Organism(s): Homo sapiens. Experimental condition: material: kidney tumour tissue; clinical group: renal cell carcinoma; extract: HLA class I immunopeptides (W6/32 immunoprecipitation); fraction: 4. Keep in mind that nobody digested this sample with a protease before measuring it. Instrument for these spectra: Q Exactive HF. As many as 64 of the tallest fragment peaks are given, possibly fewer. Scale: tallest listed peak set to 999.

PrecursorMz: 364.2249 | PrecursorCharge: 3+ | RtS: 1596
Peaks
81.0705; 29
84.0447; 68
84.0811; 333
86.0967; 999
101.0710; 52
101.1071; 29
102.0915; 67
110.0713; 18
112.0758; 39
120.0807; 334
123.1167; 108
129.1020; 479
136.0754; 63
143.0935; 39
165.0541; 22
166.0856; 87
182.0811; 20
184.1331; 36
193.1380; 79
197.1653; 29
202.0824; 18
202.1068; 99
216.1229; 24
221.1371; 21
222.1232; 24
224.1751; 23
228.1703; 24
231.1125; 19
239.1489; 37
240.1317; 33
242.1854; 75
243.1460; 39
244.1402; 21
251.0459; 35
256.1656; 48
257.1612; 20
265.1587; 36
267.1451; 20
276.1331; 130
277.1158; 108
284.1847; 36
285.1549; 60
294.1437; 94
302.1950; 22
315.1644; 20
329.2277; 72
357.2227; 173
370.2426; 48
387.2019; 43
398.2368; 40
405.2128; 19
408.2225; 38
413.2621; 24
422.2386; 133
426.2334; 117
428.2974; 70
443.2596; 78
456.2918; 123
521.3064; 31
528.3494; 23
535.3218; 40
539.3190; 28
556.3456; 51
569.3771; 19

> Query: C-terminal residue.
Phenylalanine, symbol F.

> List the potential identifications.
KISNIIKQF (near certain, 99%)

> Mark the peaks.
86.10 (Imm-L/I), 120.08 (Imm-F), 84.08 (Imm-K-NH3), 422.24 (y3), 276.13 (y2-H2O), 426.23 (b4-NH3), 277.12 (y2-NH3), 294.14 (y2), 166.09 (y1), 443.26 (b4), 242.19 (b2), 84.04 (Imm-Q-NH3), 101.07 (Imm-Q), 556.35 (b5), 370.24 (internal IKQ), 535.32 (y4), 101.11 (a1), 539.32 (b5-NH3), 528.35 (a5), 224.18 (b2-H2O), 257.16 (internal KQ), 315.16 (internal ISN), 405.21 (y3-NH3), 202.08 (internal SN)